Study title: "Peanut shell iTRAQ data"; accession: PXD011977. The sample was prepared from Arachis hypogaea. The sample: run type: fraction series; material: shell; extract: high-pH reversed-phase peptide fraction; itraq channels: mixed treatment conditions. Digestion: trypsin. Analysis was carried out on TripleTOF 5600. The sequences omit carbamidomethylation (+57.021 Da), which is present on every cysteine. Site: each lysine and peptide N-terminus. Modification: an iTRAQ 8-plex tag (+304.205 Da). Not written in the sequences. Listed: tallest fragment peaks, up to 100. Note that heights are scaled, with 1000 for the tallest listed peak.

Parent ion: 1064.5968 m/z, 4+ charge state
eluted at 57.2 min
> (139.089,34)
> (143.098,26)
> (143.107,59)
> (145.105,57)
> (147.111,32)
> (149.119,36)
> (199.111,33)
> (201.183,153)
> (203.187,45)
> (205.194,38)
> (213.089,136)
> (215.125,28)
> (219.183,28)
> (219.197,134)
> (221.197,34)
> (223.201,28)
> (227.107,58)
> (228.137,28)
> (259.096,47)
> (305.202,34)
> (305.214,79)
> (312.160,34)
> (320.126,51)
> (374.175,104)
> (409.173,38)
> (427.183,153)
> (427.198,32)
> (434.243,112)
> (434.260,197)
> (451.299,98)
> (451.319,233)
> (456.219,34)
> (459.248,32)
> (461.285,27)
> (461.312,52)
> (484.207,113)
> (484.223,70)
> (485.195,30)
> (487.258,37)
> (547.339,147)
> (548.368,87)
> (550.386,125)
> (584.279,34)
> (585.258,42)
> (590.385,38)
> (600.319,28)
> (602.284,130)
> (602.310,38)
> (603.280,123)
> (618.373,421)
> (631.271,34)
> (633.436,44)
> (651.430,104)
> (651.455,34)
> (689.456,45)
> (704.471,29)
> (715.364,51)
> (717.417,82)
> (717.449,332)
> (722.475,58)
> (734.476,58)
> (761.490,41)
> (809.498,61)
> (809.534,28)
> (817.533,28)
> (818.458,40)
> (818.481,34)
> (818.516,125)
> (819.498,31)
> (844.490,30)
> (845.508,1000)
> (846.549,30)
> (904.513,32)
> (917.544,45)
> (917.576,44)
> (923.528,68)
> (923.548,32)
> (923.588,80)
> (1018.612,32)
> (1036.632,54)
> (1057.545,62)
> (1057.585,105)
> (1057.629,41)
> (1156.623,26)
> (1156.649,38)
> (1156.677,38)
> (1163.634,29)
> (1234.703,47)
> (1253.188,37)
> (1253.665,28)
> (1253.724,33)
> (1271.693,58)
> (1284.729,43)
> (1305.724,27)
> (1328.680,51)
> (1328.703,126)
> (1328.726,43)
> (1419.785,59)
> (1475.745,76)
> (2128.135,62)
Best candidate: ELAVQPDVDGFLVGGASLKPEFIDIINSATVK
How sure: 0.99
Competing matches: nothing close
Monoisotopic mass: 4254.3920 Da
Precursor mass error: -8.0 ppm
Bonds covered: 19 of 31
Organism: Arachis hypogaea
Residues whose order the peaks leave open: P6-D7, L12-V13, G14-K19, P20-I25
Identified fragments:
y1 451.32
y2 550.39
y3 651.43
y4 722.48
y5 809.50
y6 923.55
y7 1036.63
y19(2+) 1284.73
b1 434.26
b2 547.34
b3 618.37
b4 717.45
b5 845.51
b7 1057.59
b8 1156.65
b9 1271.69
b10 1328.70
b11 1475.75
b19(2+) 1253.19
y3-H2O 633.44
y4-H2O 704.47
y7-H2O 1018.61
y12-H2O(2+) 818.46
b9-H2O 1253.67
a3 590.39
a4 689.46
int PE-CO 199.11
int PD 213.09
int PE 227.11
int VQ 228.14
int PDV 312.16
int DGF 320.13
int PEF 374.18
int PDVD 427.18
int PDVDG 484.21
int PEFI 487.26
int PEFID 602.28
int PDVDGF 631.27
int PEFIDI 715.36
intact tag 305.21